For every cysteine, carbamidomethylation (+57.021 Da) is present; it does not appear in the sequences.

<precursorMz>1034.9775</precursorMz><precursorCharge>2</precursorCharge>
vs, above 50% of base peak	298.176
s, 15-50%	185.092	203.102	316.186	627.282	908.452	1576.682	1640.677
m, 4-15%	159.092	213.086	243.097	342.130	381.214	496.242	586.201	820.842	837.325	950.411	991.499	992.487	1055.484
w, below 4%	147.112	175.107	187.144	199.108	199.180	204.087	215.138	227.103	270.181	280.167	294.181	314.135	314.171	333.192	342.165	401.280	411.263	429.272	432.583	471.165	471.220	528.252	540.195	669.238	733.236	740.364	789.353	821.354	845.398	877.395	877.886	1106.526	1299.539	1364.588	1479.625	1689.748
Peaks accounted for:
147.112,y1+
175.107,a2+
185.092,b2-H2O+
187.144,internal-TI-CO
203.102,b2+
213.086,internal-PD
215.138,internal-TI
294.181,y2+
298.176,b3-H2O+
316.186,b3+
342.130,internal-PDE
381.214,y3+
411.263,b4-H2O+
429.272,b4+
496.242,y4+
528.252,y9++
586.201,internal-PDEED
627.282,y5+
733.236,internal-PDEEDM[Oxidation]
740.364,y6+
820.842,y14++
877.395,y15++
908.452,y8+
1055.484,y9+
1299.539,y11+
1479.625,y13-CH4SO+
1576.682,y14-CH4SO+
1640.677,y14+
Top hit: TTILPDEEDM[Oxidation]PAIMDSFK - 0.99
PTMs: oxidation on M10
Chemical formula: C89H141N19O33S2
Calculated monoisotopic mass: 2067.9381 Da
Precursor error: +1.2 ppm
Intensity explained: 79%
Backbone bonds with an ion: 12 of 17
Neutral mass: 2067.940 Da

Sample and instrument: Organism(s): Glycine max. Conditions of this sample: material: leaf; setting: growth chamber, vermiculite; time: 28 days after planting. The protease here was trypsin. MS used: Q Exactive HF.